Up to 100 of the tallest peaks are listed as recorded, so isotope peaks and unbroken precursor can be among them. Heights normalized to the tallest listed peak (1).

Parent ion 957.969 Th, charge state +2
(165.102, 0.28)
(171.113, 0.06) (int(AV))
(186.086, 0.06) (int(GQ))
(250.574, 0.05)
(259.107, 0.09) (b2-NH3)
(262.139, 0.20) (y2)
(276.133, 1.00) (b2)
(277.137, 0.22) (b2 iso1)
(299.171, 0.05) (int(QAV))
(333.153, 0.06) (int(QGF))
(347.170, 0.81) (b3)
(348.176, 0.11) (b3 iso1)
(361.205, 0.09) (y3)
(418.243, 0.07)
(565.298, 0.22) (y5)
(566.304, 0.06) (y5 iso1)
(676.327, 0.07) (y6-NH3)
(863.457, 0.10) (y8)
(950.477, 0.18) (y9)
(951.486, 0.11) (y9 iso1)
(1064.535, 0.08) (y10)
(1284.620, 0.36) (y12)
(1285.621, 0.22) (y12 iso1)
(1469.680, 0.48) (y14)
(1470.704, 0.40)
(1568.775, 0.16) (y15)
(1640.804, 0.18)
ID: FQAVGQGYNSGLQGFVDK [high]
Modifications: none
Monoisotopic mass: 1913.9272 Da
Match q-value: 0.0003
Precursor neutral mass: 1913.923 Da

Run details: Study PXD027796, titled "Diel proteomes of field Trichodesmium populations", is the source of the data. Sample details: organism: Trichodesmium; material: colonies of mixed morphology; setting: open ocean surface, subtropical Atlantic; extract: SDS protein extract, tryptic digest. Protease: trypsin. Instrument = Q Exactive HF.